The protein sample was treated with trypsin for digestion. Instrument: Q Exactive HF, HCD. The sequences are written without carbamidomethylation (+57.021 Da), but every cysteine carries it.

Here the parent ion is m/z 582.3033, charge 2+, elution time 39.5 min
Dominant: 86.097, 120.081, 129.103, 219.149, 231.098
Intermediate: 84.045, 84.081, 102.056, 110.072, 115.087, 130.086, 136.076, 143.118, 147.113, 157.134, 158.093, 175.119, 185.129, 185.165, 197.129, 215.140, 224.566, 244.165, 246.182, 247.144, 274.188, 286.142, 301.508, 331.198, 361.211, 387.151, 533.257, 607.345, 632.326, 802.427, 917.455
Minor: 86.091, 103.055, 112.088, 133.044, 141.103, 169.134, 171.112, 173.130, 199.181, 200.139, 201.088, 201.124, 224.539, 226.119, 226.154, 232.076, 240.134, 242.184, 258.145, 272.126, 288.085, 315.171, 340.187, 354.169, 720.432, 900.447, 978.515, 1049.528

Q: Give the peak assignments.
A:
  84.081 immonium K-NH3
  86.097 immonium L/I
  120.081 immonium F
  129.103 y1-H2O
  130.086 y1-NH3
  143.118 int. GI-CO
  147.113 y1
  171.112 int. GI
  219.149 a2
  246.182 y2
  247.144 b2
  272.126 int. VDG
  286.142 int. DGI
  288.085 int. GDD
  361.211 y3
  387.151 int. VGDD
  533.257 y5
  632.326 y6
  802.427 y8
  917.455 y9

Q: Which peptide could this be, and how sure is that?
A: FVDGIVGDDVK
Certainty: confident